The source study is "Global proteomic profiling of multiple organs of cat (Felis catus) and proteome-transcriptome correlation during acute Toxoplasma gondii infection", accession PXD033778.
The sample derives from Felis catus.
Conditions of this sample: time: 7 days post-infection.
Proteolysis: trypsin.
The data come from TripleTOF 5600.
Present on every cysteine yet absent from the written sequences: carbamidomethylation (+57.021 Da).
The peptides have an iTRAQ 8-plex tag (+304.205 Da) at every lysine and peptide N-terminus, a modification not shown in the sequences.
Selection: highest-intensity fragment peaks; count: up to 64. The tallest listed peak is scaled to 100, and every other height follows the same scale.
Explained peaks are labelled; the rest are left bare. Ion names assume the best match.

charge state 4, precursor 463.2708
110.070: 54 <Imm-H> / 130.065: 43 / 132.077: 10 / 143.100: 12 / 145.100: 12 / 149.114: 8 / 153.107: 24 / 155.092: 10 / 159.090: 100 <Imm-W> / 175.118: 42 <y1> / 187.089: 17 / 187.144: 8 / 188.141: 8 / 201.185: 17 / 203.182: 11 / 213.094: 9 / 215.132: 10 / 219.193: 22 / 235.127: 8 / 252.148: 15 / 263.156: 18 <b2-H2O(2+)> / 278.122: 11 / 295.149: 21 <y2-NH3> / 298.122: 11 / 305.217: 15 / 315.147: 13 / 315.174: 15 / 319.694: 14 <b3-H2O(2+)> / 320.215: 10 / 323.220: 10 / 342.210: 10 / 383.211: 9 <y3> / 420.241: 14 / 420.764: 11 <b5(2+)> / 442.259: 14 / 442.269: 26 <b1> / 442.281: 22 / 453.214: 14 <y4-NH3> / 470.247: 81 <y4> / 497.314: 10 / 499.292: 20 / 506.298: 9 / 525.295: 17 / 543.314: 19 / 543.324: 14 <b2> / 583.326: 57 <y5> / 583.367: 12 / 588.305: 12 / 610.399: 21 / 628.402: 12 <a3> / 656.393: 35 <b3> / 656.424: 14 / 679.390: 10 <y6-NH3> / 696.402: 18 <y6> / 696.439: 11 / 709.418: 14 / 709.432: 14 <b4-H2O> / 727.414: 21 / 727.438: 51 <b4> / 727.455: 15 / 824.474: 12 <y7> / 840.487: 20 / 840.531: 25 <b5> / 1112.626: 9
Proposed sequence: HTIALWQLLSAHR
Confidence in the match: 0.99
Runners-up: nothing close
Mods: only the fixed ones
Chemical formula: C78[13C]7H136N25[15N]O20
Precursor error: -4.8 ppm
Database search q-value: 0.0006
Species: Felis catus
Neutral mass: 1849.054 Da